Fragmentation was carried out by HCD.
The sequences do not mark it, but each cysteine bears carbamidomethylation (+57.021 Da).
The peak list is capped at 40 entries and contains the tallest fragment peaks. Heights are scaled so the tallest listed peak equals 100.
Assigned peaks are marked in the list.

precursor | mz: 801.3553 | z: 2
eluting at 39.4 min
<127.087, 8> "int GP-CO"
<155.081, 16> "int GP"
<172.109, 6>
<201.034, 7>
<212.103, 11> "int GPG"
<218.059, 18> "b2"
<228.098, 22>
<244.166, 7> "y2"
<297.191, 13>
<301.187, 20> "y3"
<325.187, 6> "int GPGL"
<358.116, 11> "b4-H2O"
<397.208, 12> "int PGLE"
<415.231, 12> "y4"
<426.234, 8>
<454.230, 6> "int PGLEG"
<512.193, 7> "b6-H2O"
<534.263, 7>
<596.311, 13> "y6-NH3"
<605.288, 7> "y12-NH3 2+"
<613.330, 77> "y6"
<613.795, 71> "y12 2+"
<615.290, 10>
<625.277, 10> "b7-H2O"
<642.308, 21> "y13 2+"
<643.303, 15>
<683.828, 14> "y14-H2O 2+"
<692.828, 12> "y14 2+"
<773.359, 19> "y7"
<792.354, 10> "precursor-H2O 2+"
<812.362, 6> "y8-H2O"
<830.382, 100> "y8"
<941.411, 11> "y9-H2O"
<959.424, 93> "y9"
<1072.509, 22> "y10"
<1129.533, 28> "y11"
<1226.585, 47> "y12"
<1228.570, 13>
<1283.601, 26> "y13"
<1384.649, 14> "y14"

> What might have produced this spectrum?
GCTGPGLEGCPTNGPK
How sure: 99%

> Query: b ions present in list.
b2.

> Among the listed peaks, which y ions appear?
y2, y3, y4, y6, y7, y8, y9, y10, y11, y12, y13 and y14.

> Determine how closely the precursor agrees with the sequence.
Calculated m/z: 801.3560; error: -0.8 ppm.